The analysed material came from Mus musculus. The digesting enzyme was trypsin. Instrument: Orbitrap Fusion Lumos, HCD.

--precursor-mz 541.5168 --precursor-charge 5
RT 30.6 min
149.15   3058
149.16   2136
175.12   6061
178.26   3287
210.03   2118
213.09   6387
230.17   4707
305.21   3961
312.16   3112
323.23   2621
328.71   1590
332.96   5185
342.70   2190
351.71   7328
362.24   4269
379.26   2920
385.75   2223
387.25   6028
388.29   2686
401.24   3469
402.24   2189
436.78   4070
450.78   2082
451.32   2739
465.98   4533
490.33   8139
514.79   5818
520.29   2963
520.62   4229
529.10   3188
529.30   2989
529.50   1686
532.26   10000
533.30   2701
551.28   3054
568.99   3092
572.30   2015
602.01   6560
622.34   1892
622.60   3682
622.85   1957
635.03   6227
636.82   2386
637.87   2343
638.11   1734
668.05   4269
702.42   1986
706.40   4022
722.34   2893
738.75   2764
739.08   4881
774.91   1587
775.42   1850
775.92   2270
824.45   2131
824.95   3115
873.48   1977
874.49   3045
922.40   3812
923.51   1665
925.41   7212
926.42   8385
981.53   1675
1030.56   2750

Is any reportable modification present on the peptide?
Yes, the following: a TMTpro tag on K2, a TMTpro tag on K8 and a TMTpro tag on K14.

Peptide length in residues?
The peptide has 15 residues.

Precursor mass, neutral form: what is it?
2702.548 Da, obtained as 5 × (m/z − 1.00728).

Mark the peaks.
y1 175.12 | y3++ 385.75 | y5++ 514.79 | y6++ 572.30 | y7++ 636.82 | y8+++ 568.99 | y9+++ 602.01 | y10+++ 635.03 | y11+++ 668.05 | y12+++ 706.40 | y13+++ 738.75 | b2 490.33 | b4 702.42 | b4++ 351.71 | b5++ 401.24 | b6++ 450.78 | b4-H2O++ 342.70 | internal PDV 312.16 | cleaved tag 305.21 | y13+++ M+1 739.08

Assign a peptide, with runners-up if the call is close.
GK[+304.2071]PDVVVK[+304.2071]EDEEYK[+304.2071]R (0.99)